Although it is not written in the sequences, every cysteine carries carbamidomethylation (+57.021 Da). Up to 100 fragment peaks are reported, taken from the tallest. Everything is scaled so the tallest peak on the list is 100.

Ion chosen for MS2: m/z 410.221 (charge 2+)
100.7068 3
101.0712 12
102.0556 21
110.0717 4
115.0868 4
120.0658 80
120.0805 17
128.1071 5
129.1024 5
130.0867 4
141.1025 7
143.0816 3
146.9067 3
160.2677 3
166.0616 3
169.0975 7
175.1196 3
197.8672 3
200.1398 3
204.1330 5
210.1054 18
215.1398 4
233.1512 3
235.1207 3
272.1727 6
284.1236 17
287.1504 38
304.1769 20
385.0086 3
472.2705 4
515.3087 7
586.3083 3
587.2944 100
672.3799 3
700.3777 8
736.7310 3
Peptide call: FRPADLT
Match probability: 99%
Close rivals: -
Chemical formula: C37H58N10O11
Calculated monoisotopic mass: 818.4287 Da
Share of listed intensity explained: 76%
Backbone bonds with an ion: 5 of 6
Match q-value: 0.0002
From protein: Antitoxin (stbD, Q0K6C0)
Location: 78-84
Observed mass: 818.427 Da
Ions assigned:
  120.0658 y1
  233.1512 y2
  672.3799 y6
  304.1769 b2
  472.2705 b4
  587.2944 b5
  700.3777 b6
  102.0556 y1-H2O
  215.1398 y2-H2O
  287.1504 b2-NH3
  141.1025 internal PA-CO
  169.0975 internal PA
  284.1236 internal PAD
  120.0805 imm(F)

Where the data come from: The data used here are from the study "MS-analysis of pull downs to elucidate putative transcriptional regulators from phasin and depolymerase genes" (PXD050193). Origin (species): Cupriavidus necator H16. The sample: strain: Re2058/pCB113 (derived from H16); material: promoter pull-down eluate from crude protein extract; medium: mineral salts medium with canola oil and urea; treatment: promoter DNA pull-down. The protease here was trypsin. The peptides were measured on Q Exactive HF. Fragment peaks have been charge-reduced to 1+ wherever their charge could be determined.